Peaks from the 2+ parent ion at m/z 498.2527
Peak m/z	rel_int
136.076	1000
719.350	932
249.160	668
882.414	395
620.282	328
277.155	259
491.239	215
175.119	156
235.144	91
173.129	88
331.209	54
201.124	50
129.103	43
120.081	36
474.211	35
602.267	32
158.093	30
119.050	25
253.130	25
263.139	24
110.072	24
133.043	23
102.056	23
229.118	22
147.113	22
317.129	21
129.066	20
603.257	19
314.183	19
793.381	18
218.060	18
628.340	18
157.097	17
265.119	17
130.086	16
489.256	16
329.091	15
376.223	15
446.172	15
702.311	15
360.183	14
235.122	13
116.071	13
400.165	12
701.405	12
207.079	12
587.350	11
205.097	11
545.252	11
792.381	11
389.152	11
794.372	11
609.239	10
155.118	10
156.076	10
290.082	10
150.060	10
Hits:
1. IYVEC(+57.02)GVR	almost certain, 99%
Chemical formula: C43H70N12O13S | Calculated monoisotopic mass: 994.4906 Da | Error: +0.2 ppm | Share of listed intensity explained: 90% | Bonds covered: 6 of 7 | Observed mass: 994.491 Da
Labelled peaks: [(136.076, "imm Y"), (719.350, "y6"), (249.160, "a2"), (882.414, "y7"), (620.282, "y5"), (277.155, "b2"), (491.239, "y4"), (175.119, "y1"), (235.144, "int. YV-CO"), (331.209, "y3"), (201.124, "int. VE-CO"), (129.103, "int. GV-CO"), (474.211, "y4-NH3"), (602.267, "y5-H2O"), (158.093, "y1-NH3"), (263.139, "int. YV"), (133.043, "imm C(cam)"), (102.056, "imm E"), (229.118, "int. VE"), (317.129, "int. C(+57.02)GV"), (603.257, "y5-NH3"), (314.183, "y3-NH3"), (218.060, "int. C(+57.02)G"), (157.097, "int. GV"), (376.223, "b3"), (446.172, "int. VEC(+57.02)G"), (360.183, "y6 2+"), (389.152, "int. VEC(+57.02)"), (290.082, "int. EC(+57.02)")]

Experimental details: Protease for the digest: trypsin. Measured on Q Exactive HF (HCD).